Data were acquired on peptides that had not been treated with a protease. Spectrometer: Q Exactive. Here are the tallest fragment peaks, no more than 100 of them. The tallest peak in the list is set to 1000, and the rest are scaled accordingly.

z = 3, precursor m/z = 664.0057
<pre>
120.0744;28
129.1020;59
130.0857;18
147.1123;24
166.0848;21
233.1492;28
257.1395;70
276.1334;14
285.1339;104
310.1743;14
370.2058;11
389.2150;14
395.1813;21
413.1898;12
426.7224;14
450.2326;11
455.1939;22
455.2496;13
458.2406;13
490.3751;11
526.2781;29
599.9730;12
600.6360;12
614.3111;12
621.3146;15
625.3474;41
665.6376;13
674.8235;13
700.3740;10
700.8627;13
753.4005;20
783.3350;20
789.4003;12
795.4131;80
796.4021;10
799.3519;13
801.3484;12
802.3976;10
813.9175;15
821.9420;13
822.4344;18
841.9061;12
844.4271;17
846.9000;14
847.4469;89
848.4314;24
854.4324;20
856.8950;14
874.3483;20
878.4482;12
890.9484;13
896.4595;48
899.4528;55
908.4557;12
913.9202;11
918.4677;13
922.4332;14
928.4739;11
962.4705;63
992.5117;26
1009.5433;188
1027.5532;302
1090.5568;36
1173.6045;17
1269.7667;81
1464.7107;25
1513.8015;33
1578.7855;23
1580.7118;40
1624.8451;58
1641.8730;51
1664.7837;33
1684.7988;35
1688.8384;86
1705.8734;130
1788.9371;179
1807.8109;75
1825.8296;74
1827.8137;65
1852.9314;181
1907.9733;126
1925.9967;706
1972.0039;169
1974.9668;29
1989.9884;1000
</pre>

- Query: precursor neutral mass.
  Take the m/z, subtract 1.00728, multiply what remains by 3, and you get 1988.995 Da.

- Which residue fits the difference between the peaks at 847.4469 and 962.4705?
  It works out to 115.0236, which fits aspartate (D) (residue mass 115.0269).

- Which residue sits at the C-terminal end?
  K, that is, lysine.

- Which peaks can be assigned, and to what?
  129.1020 is y1-H2O, 130.0857 is y1-NH3, 147.1123 is y1, 257.1395 is a2, 285.1339 is b2, 310.1743 is y2, 389.2150 is int(FQL), 395.1813 is b3-H2O, 413.1898 is b3, 526.2781 is b4, 625.3474 is b5, 674.8235 is y10-NH3^2, 700.3740 is y5, 753.4005 is b6, 789.4003 is y12^2, 844.4271 is y13-H2O^2, 847.4469 is y6, 913.9202 is b14-NH3^2, 918.4677 is y14-NH3^2, 922.4332 is b14^2, 962.4705 is y7, 1090.5568 is y8, 1173.6045 is y9-CH4SO, 1464.7107 is y11, 1513.8015 is y12-CH4SO, 1641.8730 is y13-CH4SO, 1688.8384 is y13-NH3, 1705.8734 is y13, 1788.9371 is y14-CH4SO, 1852.9314 is y14, 1989.9884 is prec

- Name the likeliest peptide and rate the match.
    HFQLVQM(+15.99)KDFRFSYK [99%]

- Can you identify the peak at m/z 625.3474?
  That peak, m/z 625.3474, is b5: the first 5 residues (HFQLV), charge 1+.

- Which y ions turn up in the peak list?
  y1, y2, y5, y6, y7, y8, y11, y12, y13 and y14.